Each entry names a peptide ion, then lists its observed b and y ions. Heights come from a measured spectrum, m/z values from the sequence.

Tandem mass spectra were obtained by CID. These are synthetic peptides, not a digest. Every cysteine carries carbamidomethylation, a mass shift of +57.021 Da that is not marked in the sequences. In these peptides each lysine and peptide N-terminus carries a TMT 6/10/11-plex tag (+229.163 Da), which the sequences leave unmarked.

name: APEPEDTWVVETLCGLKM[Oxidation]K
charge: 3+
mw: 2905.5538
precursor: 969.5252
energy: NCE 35
moz: [301.207,376.276,523.311,527.303,662.398,712.922,753.398,777.443,826.978,868.425,876.512,880.569,1020.075,1050.675,1077.589,1155.552,1190.636,1192.632,1210.705,1254.620,1266.150,1303.684,1323.789,1353.689,1482.731]
int: [15,23,8,31,8,15,8,8,8,38,8,23,15,15,15,8,31,31,23,23,15,100,8,8,8]
label: ["b1","y1","y2","b3","y7²⁺","y8²⁺","b5","y9²⁺","y10²⁺","b6","y11²⁺","y3","y13²⁺","y5","y14²⁺","b8","y16²⁺","b17²⁺","y6","b9","b18²⁺","y18²⁺","y7","b10","b11"]

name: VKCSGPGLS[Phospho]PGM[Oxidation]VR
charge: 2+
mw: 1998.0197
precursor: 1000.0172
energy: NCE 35
moz: [329.239,421.223,478.244,572.831,575.297,577.257,629.373,657.273,686.497,712.872,742.295,761.399,789.909,835.901,846.527,855.379,863.427,912.401,912.961,933.559,990.581,1009.454,1066.475,1087.633,1144.655,1153.507,1257.739,1313.538,1424.737,1578.812,1670.796,1725.847,1824.915]
int: [2,2,2,1,100,2,1,2,18,2,8,2,4,4,10,6,4,18,7,24,16,4,5,1,8,5,23,2,6,3,2,3,5]
label: ["b1","y3","y4","b7²⁺","y5","y11²⁺","b8²⁺","y12²⁺","b2","b9²⁺","y6","b10²⁺","b11²⁺","y13²⁺","b3","y7","b12²⁺","y8","b13²⁺","b4","b5","y9","y10","b6","b7","y11","b8","y12","b9","b11","y13","b12","b13"]

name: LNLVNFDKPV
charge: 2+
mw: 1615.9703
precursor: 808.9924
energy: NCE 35
moz: [343.254,457.297,474.771,570.381,572.397,580.847,637.869,669.450,687.424,701.927,750.453,783.493,834.492,930.561,948.535,1045.588,1047.604,1160.688,1274.731,1402.846]
int: [7,13,1,16,72,2,3,25,17,100,23,12,9,8,27,98,15,8,13,2]
label: ["b1","b2","y6²⁺","b3","y3","y8²⁺","y9²⁺","b4","y4","b8²⁺","b9²⁺","b5","y5","b6","y6","b7","y7","y8","y9","b8"]

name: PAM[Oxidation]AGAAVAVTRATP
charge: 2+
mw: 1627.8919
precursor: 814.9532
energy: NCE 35
moz: [398.260,443.261,542.809,545.304,616.333,644.373,671.379,673.354,706.898,715.410,744.391,757.422,885.515,914.497,956.552,985.534,1013.574,1084.611]
int: [7,57,7,7,7,7,17,7,13,13,33,100,7,10,3,3,10,10]
label: ["b2","y9²⁺","y12²⁺","y5","b4","y6","b12²⁺","b5","b13²⁺","y7","b6","b14²⁺","y9","b8","y10","b9","y11","y12"]

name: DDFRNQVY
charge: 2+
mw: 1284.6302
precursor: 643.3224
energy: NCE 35
moz: [281.150,345.197,382.200,409.208,439.222,460.224,503.251,552.785,607.292,679.352,763.394,826.421,877.437,941.448,1005.495]
int: [1,14,7,2,7,100,44,27,7,1,3,83,1,9,2]
label: ["y2","b1","b4²⁺","y3","b5²⁺","b2","b6²⁺","b7²⁺","b3","y5","b4","y6","b5","y7","b6"]

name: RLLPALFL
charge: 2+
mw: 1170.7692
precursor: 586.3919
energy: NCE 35
moz: [279.170,355.250,386.271,390.768,447.310,463.292,499.355,520.845,560.344,612.439,780.529,893.613,1040.682]
int: [10,2,3,12,42,1,18,100,7,11,10,39,3]
label: ["y2","b4²⁺","b1","b5²⁺","b6²⁺","y4","b2","b7²⁺","y5","b3","b5","b6","b7"]

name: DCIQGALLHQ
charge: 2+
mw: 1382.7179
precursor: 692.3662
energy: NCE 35
moz: [284.135,345.197,397.219,505.228,510.303,581.341,618.312,619.332,638.362,746.370,803.392,874.429,987.513,1039.535,1100.597,1237.656]
int: [19,10,6,2,4,1,10,100,6,8,4,27,45,9,94,2]
label: ["y2","b1","y3","b2","y4","y5","b3","b9²⁺","y6","b4","b5","b6","b7","y9","b8","b9"]

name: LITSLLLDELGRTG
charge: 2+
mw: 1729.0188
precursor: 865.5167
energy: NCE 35
moz: [333.188,343.254,430.727,456.338,503.294,543.811,557.386,587.327,632.336,644.418,694.393,747.363,757.502,777.477,828.001,870.586,973.531,983.670,1086.615,1098.697,1173.647,1227.740,1274.695,1340.824,1387.779,1397.845]
int: [1,16,2,12,15,1,14,10,62,12,8,9,32,33,100,10,12,10,10,48,9,17,22,5,25,1]
label: ["y3","b1","y8²⁺","b2","y5","y10²⁺","b3","y11²⁺","y6","b4","y13²⁺","y7","b5","b12²⁺","b13²⁺","b6","y9","b7","y10","b8","y11","b9","y12","b10","y13","b11"]

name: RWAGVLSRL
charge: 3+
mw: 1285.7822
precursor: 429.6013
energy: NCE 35
moz: [375.235,386.271,400.242,456.784,488.319,500.301,587.388,644.409]
int: [25,100,25,25,50,25,12,12]
label: ["y3","b1","b5²⁺","b6²⁺","y4","b7²⁺","y5","y6"]

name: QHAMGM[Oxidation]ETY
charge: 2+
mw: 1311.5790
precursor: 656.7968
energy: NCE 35
moz: [283.129,358.229,377.697,412.171,451.215,495.288,515.736,559.207,566.325,616.228,697.365,747.269,754.387,818.306,901.422,955.365,1030.465]
int: [3,4,8,1,13,15,38,2,100,16,24,6,6,5,8,3,3]
label: ["y2","b1","b5²⁺","y3","b6²⁺","b2","b7²⁺","y4","b3","y5","b4","y6","b5","y7","b6","y8","b7"]

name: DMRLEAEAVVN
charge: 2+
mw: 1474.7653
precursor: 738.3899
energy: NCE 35
moz: [232.129,345.197,437.736,473.255,476.238,537.776,566.295,573.295,602.314,622.829,632.339,672.363,731.357,745.423,844.441,874.465,945.503,1000.542,1074.545,1131.583,1145.582,1244.651,1343.719]
int: [2,26,5,3,2,25,2,38,3,100,5,94,12,1,2,8,2,3,5,13,7,15,2]
label: ["y2","b1","b5²⁺","b6²⁺","b2","b7²⁺","y10²⁺","b8²⁺","y6","b9²⁺","b3","b10²⁺","y7","b4","y8","b5","b6","y9","b7","y10","b8","b9","b10"]